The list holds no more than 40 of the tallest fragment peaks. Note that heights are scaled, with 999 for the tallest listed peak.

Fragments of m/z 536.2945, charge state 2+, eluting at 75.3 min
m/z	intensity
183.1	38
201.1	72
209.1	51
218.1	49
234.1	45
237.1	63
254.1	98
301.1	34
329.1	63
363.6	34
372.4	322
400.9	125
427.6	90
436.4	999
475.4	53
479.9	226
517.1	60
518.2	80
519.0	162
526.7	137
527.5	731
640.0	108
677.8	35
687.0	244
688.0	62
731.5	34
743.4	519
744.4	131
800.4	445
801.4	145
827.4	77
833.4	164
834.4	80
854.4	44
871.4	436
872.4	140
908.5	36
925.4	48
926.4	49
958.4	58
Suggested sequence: LSAGPNGGSIAK
Posterior probability: 99%
Mods: none
Monoisotopic mass: 1070.5720 Da
Mass error: +2.3 ppm
Intensity explained: 74%
Cleavages seen: 7 of 11
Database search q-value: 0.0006
Order not shown by the fragments: P5-G7, G8-I10
Assigned peaks: b2-H2O (183.1), y2 (218.1), b3-H2O (254.1), a4 (301.1), b4 (329.1), y8²⁺ (372.4), y9²⁺ (400.9), y10²⁺ (436.4), y5 (475.4), y11²⁺ (479.9), prec-H2O²⁺ (527.5), y8 (743.4), y8+i (744.4), y9 (800.4), y9+i (801.4), y10 (871.4), y10+i (872.4), b11-NH3 (908.5), b11 (925.4), y11 (958.4)

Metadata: Material from Lathyrus oleraceus was analysed. The sample: strain: k-3358 (low responsive); material: root; treatment: Rhizobium leguminosarum bv. viciae RCAM 1026 + arbuscular mycorrhizal fungi; time: 4 weeks growth; medium: non-sterile soil. Enzymatic digestion was performed using trypsin. Fragmentation was carried out by CID, with LTQ Orbitrap as the instrument. Low-resolution MS/MS; allow 0.5 m/z on fragment masses.